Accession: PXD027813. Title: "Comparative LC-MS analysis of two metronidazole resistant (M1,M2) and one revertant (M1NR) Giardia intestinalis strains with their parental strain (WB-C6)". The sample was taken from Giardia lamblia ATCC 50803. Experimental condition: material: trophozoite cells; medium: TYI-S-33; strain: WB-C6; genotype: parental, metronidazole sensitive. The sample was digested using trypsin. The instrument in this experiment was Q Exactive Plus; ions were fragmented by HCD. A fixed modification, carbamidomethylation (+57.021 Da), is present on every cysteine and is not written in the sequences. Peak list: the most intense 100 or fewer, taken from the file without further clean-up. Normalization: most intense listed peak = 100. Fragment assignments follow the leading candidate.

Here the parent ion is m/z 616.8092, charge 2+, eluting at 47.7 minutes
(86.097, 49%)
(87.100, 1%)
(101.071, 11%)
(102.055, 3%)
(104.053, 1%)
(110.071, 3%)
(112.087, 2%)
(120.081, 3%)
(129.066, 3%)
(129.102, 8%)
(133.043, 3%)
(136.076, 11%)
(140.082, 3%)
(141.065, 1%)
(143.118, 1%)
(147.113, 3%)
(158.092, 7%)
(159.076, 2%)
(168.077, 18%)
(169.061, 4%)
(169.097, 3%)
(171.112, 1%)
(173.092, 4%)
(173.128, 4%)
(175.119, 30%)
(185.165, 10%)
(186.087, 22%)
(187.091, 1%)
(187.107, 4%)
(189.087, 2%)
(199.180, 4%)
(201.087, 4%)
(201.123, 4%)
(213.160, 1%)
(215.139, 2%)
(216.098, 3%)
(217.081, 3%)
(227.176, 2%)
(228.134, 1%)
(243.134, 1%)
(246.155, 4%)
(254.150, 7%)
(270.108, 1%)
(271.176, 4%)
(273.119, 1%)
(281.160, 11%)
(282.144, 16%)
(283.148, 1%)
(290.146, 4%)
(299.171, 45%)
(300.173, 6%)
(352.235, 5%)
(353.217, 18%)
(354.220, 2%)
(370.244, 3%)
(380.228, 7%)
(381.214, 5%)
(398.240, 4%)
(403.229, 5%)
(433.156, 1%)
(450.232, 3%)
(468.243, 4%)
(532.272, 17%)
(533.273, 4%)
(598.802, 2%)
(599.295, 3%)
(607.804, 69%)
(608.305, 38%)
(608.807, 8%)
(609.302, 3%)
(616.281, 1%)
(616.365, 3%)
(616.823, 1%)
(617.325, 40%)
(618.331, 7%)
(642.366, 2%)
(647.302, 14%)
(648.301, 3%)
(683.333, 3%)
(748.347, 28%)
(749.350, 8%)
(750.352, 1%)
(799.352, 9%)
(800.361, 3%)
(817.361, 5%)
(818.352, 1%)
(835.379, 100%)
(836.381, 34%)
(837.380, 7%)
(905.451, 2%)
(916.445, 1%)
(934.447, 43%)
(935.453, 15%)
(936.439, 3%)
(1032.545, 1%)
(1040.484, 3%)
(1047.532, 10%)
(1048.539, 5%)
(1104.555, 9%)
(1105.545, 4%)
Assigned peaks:
* 835.38 = y7
* 607.80 = prec-H2O++
* 86.10 = imm. L/I
* 299.17 = b3
* 934.45 = y8
* 608.31 = prec-H2O++ M+1
* 836.38 = y7 M+1
* 175.12 = y1
* 748.35 = y6
* 186.09 = b2
* 168.08 = b2-H2O
* 532.27 = y4
* 282.14 = b3-NH3
* 935.45 = y8 M+1
* 647.30 = y5
* 281.16 = b3-H2O
* 101.07 = a1
* 1047.53 = y9
* 185.17 = internal LV-CO
* 1104.56 = y10
* 608.81 = prec-H2O++ M+2
* 749.35 = y6 M+1
* 837.38 = y7 M+2
* 380.23 = b4-H2O
* 158.09 = a2
* 300.17 = b3 M+1
* 381.21 = b4-NH3
* 817.36 = y7-H2O
* 1048.54 = y9 M+1
* 403.23 = y3
* 290.15 = y2
* 271.18 = a3
* 533.27 = y4 M+1
* 398.24 = b4
* 468.24 = b5-NH3
* 187.11 = internal VS
* 169.06 = b2-NH3
* 102.06 = imm. E
* 1040.48 = b10-H2O
* 217.08 = internal TD
* 370.24 = a4
* 683.33 = b7-H2O
* 169.10 = internal VS-H2O
* 648.30 = y5 M+1
* 112.09 = imm. R-NH3
* 189.09 = internal ST
* 215.14 = internal EI-CO
* 171.11 = internal GL
* 243.13 = internal EI
* 916.45 = y8-H2O
* 818.35 = y7-NH3
* 283.15 = b3-NH3 M+1
* 750.35 = y6 M+2
* 273.12 = y2-NH3
* 213.16 = internal LV
* 143.12 = internal GL-CO
* 187.09 = b2 M+1
* 87.10 = imm. L/I M+1
* 433.16 = internal STDE
Plausible peptides:
- QGLVSTDEIDR | 99%
Elemental formula: C50H85N15O21
Calculated monoisotopic mass: 1231.6044 Da
Precursor mass error: -0.5 ppm
Explained intensity: 79%
Cleavages seen: 10 of 10
Protein: Uncharacterized protein (GL50803_006464, A8B467)
Protein positions: 633-643
Neutral mass: 1231.604 Da
Order not shown by the fragments: none